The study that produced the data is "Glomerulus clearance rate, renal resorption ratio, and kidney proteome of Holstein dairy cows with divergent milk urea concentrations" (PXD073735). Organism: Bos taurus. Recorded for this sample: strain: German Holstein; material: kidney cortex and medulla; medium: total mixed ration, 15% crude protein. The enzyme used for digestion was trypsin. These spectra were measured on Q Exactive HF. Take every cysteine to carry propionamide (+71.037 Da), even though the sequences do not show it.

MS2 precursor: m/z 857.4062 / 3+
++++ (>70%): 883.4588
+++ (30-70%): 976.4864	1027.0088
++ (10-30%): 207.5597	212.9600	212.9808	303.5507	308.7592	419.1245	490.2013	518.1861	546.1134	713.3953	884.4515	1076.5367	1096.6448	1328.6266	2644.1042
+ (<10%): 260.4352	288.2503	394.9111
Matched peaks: [(713.40, "y7"), (1328.63, "y12"), (883.46, "y16++"), (976.49, "y18++"), (1027.01, "y19++"), (1076.54, "y20++"), (419.12, "b4"), (518.19, "b5")]
Assignment: GMDDVTGEPLVQQEDDKPEAVAAR [strong, 90%]
Modified residues: none; Elemental formula: C106H172N30O42S; Precursor mass error: +0.1 ppm; Matched intensity: 64%; From protein: Adenylate kinase 4, mitochondrial (AK4, Q0VCP1); Organism: Bos taurus; Measured neutral mass: 2569.197 Da; Peptide ends: one end was not made by the enzyme